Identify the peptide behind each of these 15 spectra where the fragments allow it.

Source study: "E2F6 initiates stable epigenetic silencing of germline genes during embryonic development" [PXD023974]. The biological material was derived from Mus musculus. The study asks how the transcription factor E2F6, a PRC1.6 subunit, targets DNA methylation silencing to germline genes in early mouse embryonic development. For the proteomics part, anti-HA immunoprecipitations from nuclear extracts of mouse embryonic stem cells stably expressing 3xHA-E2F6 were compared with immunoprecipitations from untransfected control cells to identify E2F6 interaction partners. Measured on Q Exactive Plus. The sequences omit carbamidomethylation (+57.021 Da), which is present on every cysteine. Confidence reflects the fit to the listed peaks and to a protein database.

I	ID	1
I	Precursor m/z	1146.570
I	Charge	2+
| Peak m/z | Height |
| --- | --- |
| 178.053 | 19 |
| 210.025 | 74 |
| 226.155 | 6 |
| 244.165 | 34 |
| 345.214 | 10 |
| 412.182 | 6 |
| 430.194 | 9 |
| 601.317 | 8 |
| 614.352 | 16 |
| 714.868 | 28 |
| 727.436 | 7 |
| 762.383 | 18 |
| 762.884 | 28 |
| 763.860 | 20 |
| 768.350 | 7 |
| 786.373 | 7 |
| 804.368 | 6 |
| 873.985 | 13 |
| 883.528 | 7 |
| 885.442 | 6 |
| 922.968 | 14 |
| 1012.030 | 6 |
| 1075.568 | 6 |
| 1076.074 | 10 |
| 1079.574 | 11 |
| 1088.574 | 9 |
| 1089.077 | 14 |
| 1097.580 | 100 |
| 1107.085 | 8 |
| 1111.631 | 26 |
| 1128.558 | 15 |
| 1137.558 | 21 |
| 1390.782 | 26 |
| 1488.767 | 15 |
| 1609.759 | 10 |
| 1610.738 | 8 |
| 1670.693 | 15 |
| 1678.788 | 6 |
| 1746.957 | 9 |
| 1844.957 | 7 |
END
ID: no reliable match

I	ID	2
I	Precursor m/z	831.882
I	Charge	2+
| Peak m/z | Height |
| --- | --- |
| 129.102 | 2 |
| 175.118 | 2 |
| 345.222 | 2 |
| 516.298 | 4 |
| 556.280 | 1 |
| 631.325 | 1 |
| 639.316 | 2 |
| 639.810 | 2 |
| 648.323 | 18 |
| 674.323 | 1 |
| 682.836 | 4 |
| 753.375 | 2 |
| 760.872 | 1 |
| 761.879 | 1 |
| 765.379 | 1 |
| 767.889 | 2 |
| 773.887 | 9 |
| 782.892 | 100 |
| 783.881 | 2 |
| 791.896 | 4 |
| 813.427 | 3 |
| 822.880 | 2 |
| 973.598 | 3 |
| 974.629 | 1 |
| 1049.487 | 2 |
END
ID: not identified

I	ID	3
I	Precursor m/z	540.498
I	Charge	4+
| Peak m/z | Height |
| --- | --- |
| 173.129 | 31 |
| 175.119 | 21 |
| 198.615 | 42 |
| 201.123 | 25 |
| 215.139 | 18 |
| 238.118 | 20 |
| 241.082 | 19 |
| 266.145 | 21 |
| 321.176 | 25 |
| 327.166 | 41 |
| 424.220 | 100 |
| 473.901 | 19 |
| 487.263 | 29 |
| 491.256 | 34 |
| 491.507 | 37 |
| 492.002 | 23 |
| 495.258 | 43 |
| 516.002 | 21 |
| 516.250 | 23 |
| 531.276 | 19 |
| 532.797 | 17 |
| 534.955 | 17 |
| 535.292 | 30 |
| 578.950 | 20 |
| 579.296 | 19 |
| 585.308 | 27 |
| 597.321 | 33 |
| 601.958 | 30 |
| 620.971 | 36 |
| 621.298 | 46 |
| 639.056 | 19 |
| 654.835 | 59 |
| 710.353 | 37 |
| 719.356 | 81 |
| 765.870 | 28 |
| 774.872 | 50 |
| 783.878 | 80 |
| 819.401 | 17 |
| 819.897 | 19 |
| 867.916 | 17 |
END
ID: VTGS(ph)PAEEDEEETKKKSSK - very likely
Fragment ions: a2 173.129, b2 201.123, y3 321.176, b4-H3PO4 327.166, b5-H3PO4 424.220, b6-H3PO4 495.258, p-H3PO4++++ 516.002, p-H3PO4++++ iso1 516.250, y9++ 532.797, y15+++ 578.950, y10++ 597.321, y11++ 654.835, y12-H2O++ 710.353, y12++ 719.356, y13-H2O++ 774.872, y13++ 783.878, y14++ 819.401, y14++ iso1 819.897, y15++ 867.916

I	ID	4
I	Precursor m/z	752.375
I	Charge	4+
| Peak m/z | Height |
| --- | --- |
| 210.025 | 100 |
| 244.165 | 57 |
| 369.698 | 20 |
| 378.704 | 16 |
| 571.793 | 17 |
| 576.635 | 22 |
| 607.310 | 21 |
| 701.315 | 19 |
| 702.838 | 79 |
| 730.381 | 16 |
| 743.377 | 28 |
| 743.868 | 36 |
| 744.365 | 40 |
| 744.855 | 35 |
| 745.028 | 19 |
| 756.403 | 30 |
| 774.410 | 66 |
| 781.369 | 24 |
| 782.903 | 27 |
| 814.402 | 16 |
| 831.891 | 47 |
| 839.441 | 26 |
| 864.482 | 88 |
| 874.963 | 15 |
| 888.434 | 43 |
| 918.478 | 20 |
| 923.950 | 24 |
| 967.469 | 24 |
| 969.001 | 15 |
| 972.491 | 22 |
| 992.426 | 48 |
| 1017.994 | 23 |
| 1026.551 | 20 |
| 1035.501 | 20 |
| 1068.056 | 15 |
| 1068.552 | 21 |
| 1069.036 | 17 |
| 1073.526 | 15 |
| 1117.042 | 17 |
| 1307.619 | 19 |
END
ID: no peptide assigned

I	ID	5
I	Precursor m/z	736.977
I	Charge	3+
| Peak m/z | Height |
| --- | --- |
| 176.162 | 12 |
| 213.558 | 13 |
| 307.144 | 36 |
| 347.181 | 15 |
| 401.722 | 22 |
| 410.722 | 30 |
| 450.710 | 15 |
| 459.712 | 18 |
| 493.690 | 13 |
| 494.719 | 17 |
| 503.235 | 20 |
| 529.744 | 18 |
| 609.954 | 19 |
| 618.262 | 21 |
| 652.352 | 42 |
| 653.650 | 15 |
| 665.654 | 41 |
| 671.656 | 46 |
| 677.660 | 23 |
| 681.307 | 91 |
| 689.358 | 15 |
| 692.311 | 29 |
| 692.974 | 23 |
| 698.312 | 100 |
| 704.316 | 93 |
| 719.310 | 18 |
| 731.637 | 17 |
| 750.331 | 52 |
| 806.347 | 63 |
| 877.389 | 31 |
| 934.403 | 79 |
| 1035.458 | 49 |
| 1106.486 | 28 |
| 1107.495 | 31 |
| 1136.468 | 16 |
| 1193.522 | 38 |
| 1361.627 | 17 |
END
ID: ASS(ph)RKGT(ph)PASATGASTSSHCK - long shot; else AS(ph)SRKGT(ph)PASATGASTSSHCK - long shot; else AS(ph)S(ph)RKGTPASATGASTSSHCK - long shot
Fragment ions (top candidate): y2 307.144, b9-H3PO4++ 459.712, b10-H3PO4++ 503.235, y5 618.262, y14++ 681.307, p-H3PO4+++ 704.316, y6 719.310, b7-H3PO4 750.331, y7 806.347, y8 877.389, y9 934.403, y10 1035.458, y11 1106.486, y11 iso1 1107.495, y12 1193.522, y14 1361.627

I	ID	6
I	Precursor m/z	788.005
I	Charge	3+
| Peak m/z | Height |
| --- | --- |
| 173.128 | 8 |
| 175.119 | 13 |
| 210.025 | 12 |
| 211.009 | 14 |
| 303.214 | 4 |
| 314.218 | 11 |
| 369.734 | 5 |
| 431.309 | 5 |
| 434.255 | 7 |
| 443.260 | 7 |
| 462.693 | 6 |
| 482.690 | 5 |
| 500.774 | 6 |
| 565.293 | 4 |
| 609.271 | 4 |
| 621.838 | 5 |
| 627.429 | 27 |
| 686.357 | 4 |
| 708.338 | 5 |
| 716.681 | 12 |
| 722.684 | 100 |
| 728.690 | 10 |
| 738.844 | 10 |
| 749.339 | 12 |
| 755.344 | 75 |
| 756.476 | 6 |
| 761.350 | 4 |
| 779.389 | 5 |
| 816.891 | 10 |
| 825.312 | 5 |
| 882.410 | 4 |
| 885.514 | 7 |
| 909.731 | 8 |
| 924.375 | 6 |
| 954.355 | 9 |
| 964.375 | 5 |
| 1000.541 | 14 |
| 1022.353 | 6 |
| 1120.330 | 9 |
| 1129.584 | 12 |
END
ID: AERGGS(ph)S(ph)GEELEDEEPVKKR - near certain
Fragment ions: y1 175.119, y2 303.214, y5++ 314.218, y6-H2O++ 369.734, y3 431.309, y7-H2O++ 434.255, y7++ 443.260, y8++ 500.774, y9++ 565.293, y10++ 621.838, y5 627.429, y11++ 686.357, p-H3PO4+++ 755.344, y6 756.476, y13++ 779.389, y7 885.514, y8 1000.541, b10-H3PO4 1022.353, b10 1120.330, y9 1129.584

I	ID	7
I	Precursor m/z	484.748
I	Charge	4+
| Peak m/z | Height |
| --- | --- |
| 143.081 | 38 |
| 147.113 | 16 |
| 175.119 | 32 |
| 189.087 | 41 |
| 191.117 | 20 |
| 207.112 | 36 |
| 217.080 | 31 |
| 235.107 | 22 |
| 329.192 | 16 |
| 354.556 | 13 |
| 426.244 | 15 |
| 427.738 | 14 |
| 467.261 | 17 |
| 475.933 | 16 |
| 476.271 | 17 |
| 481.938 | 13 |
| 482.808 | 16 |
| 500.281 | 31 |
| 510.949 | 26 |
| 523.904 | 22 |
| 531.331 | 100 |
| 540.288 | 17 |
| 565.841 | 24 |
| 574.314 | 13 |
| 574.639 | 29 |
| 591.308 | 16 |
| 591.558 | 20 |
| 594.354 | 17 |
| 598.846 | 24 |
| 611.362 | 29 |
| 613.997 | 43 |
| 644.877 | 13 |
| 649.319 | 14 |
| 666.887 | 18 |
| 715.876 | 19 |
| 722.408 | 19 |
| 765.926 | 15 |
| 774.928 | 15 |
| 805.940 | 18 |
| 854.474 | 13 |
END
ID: AAFSETTS(ph)PPKKPNKPR - very likely
Fragment ions: b2 143.081, y1 175.119, y9+++ 354.556, y8++ 482.808, y9++ 531.331, y10-H3PO4++ 565.841, y5 611.362, y12-H3PO4++ 666.887, y12++ 715.876, y14-H3PO4++ 774.928

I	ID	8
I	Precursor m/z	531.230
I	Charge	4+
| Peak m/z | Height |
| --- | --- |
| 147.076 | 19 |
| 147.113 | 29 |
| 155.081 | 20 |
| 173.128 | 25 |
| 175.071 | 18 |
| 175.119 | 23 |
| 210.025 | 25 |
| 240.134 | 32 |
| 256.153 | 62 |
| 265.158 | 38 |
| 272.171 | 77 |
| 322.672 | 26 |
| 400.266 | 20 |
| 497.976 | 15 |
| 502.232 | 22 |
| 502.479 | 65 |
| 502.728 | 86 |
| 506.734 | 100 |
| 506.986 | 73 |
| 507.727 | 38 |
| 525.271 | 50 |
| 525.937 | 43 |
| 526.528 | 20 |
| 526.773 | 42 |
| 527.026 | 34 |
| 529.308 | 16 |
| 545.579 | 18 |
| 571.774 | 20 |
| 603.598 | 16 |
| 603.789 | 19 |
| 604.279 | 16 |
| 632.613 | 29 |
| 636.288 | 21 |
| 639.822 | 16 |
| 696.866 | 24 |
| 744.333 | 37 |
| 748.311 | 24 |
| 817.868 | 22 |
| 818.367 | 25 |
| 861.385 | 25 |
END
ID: KSSSFSEEKGES(ph)DDEKPR - near certain
Fragment ions: SS-CO internal 147.076, SS internal 175.071, y1 175.119, y4-H2O++ 256.153, y4++ 265.158, y2 272.171, y5++ 322.672, y3 400.266, p-H3PO4++++ 506.734, p-H3PO4++++ iso1 506.986, y9-H3PO4++ 507.727, y4 529.308, y10-H3PO4++ 571.774, y13-H3PO4++ 744.333, b14-H3PO4++ 748.311, y14-H3PO4++ 817.868, y14-H3PO4++ iso1 818.367, y15-H3PO4++ 861.385

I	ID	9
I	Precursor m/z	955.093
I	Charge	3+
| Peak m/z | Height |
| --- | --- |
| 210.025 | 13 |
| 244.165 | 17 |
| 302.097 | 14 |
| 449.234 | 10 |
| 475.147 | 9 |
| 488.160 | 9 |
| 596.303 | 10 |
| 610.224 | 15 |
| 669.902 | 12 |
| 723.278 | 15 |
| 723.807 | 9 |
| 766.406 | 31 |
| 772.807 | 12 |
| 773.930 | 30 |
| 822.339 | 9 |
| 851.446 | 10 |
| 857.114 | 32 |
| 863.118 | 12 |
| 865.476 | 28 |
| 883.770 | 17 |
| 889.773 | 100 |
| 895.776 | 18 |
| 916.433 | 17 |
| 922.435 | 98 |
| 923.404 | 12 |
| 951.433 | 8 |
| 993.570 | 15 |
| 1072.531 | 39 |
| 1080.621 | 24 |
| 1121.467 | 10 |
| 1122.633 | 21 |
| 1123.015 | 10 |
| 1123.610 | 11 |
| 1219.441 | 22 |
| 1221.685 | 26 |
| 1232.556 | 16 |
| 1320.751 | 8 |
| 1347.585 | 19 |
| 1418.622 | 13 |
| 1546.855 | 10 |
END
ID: unassigned

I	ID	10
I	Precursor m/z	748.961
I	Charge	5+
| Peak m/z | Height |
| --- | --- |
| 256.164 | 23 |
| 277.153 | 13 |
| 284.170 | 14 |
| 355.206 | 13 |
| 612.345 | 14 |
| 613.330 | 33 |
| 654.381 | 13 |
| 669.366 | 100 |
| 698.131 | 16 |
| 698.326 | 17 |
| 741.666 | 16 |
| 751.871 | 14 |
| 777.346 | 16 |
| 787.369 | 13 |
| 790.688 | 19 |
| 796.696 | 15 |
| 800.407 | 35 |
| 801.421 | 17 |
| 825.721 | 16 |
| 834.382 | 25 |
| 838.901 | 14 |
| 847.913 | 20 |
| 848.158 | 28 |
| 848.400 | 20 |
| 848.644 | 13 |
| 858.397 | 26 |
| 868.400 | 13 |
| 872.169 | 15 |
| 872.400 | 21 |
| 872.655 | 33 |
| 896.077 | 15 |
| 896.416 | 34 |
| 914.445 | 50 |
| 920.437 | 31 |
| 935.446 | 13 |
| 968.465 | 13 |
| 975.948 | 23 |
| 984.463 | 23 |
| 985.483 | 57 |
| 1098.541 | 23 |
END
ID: unassigned

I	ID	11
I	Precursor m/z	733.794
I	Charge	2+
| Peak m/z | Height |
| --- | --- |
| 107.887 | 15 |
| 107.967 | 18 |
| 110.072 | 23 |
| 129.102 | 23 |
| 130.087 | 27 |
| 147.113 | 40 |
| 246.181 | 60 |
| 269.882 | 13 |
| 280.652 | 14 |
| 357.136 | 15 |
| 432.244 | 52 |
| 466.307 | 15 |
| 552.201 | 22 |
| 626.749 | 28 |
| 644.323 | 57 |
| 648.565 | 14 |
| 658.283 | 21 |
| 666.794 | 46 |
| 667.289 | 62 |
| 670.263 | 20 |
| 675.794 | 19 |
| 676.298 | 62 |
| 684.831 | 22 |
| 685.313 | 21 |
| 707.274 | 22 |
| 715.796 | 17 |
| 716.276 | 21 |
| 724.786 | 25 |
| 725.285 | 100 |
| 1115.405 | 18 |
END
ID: not identified

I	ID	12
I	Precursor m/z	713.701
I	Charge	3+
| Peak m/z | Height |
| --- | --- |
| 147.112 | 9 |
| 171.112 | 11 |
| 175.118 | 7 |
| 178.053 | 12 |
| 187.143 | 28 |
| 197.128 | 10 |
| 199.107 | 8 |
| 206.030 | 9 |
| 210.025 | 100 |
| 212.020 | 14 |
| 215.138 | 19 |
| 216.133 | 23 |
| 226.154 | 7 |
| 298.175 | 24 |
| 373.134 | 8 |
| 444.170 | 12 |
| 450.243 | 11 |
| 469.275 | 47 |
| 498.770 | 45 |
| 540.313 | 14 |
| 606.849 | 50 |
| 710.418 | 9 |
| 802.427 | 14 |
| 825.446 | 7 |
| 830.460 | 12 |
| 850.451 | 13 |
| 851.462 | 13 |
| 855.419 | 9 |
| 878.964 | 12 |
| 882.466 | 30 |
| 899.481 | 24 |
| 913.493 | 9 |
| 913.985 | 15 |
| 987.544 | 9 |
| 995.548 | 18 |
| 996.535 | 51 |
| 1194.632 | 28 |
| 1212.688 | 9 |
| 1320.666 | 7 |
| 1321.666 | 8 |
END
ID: SKPS(ph)PPKDQVLGDGIAPPQK - near certain
Fragment ions: y1 147.112, b2-NH3 199.107, b2 216.133, y4 469.275, y5 540.313, y7 710.418, y8 825.446, y16++ 830.460, y9 882.466, y18-H3PO4++ 913.493, y18-H3PO4++ iso1 913.985, y10 995.548, y13-NH3 1320.666, y13-NH3 iso1 1321.666

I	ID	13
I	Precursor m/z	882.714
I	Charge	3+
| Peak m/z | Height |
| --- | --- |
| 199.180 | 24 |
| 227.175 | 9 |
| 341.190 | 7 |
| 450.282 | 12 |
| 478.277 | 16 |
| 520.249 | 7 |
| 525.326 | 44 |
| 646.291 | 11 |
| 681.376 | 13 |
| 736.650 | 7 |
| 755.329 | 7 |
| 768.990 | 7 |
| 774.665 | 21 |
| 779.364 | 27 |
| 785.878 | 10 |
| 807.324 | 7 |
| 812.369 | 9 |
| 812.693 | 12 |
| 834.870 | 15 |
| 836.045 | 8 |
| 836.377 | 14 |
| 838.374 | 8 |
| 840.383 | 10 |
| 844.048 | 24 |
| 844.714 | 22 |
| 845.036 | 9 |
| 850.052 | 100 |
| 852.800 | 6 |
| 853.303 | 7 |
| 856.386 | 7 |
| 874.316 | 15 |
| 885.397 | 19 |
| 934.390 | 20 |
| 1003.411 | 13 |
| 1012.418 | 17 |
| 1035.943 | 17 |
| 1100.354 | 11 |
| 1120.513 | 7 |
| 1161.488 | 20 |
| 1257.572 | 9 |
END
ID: not identified

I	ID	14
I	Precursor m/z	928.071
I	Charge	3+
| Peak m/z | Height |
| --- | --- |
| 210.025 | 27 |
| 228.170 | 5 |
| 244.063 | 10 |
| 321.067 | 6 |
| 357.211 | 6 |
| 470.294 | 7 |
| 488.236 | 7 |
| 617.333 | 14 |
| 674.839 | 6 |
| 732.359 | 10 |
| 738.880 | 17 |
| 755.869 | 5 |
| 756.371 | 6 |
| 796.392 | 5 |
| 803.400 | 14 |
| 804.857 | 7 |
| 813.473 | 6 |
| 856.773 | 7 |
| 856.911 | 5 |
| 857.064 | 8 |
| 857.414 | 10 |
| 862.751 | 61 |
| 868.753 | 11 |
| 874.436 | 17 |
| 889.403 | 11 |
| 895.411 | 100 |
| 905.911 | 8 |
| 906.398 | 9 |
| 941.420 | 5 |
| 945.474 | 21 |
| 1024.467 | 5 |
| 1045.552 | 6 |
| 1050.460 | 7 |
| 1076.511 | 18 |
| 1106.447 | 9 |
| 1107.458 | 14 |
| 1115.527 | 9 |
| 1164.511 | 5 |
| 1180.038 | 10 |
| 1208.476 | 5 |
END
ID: KVELS(ph)ES(ph)EEDKGSKMAAADSVQQR - near certain
Fragment ions: b2 228.170, b3 357.211, b4 470.294, y5 617.333, y13++ 674.839, y6 732.359, y14++ 738.880, y15++ 796.392, y7 803.400, b14-H3PO4++ 804.857, y8-NH3 857.414, y8 874.436, p-H3PO4+++ 895.411, b17-H3PO4++ 941.420, y9 945.474, y19-H3PO4++ 1024.467, y10 1076.511, y21-H3PO4++ 1164.511, b10-H3PO4 1208.476

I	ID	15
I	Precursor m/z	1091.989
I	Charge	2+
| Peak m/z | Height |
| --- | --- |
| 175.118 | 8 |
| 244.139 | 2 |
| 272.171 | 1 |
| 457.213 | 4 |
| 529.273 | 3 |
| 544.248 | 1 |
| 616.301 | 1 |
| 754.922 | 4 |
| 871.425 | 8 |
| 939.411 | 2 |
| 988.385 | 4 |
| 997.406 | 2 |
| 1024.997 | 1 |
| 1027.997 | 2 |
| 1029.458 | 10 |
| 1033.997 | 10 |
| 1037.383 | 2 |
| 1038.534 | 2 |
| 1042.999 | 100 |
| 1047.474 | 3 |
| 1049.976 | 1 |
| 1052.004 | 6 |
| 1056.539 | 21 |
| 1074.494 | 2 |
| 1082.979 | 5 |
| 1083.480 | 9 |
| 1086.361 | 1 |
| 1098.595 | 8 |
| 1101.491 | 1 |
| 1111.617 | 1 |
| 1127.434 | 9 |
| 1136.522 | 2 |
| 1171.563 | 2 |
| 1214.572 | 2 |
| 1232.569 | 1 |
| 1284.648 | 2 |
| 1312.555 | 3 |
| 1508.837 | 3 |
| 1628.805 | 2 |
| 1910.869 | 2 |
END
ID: SRSGS(ph)SQELDGKPSASPQER - toss-up; else SRS(ph)GSSQELDGKPSASPQER - long shot; else S(ph)RSGSSQELDGKPSASPQER - long shot; else SRSGSS(ph)QELDGKPSASPQER - long shot
Fragment ions (top candidate): y1 175.118, b2 244.139, b5-H3PO4 457.213, y4 529.273, b6-H3PO4 544.248, y5 616.301, y8 871.425, b10-H3PO4 1029.458, y10-H2O 1038.534, p-H3PO4++ 1042.999, y10 1056.539, p-H2O++ 1082.979, p-NH3++ 1083.480, b10 1127.434, y11 1171.563, b12-H3PO4 1214.572, y12 1284.648, b12 1312.555, b19-H3PO4 1910.869